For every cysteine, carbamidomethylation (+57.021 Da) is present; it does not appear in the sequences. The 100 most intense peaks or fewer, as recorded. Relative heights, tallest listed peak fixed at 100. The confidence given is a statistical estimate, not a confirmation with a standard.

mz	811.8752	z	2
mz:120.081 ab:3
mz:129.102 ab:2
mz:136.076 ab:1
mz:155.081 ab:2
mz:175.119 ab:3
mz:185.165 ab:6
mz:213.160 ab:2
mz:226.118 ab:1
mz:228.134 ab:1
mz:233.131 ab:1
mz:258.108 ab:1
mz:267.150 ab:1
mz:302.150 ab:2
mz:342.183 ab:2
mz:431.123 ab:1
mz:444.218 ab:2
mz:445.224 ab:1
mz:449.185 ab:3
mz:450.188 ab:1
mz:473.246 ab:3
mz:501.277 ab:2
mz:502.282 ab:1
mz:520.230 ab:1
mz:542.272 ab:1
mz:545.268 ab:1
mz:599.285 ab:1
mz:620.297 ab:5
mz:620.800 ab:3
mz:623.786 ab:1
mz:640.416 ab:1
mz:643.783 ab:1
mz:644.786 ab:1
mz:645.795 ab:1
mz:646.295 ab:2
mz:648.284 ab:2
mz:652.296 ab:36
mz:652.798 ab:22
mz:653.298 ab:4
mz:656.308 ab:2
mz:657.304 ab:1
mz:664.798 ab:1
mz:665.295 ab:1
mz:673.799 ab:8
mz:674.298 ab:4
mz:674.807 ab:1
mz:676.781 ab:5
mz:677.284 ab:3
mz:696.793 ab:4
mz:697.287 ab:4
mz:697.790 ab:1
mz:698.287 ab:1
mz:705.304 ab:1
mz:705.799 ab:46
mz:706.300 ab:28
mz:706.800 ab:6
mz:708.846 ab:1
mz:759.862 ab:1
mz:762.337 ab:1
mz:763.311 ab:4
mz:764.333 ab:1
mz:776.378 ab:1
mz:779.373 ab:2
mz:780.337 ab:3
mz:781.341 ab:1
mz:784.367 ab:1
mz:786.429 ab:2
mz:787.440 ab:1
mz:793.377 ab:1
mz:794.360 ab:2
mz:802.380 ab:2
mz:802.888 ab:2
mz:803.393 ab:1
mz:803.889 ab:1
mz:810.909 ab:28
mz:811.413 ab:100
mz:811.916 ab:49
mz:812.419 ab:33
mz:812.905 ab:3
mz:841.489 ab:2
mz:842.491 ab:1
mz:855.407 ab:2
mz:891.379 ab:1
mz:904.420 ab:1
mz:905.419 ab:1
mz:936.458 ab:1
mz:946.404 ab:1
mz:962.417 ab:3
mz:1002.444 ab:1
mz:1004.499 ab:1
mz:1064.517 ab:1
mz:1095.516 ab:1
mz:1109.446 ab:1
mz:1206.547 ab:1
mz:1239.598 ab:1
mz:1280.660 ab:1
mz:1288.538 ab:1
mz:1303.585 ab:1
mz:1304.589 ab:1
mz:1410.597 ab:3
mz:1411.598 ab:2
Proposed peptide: no confident match
Neutral mass: 1621.736 Da

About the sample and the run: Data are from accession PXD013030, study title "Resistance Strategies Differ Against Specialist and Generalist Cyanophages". The sample: organism: Synechococcus; treatment: cyanophage infection. The proteins underwent trypsin digestion. Instrument = Q Exactive; fragmentation = HCD.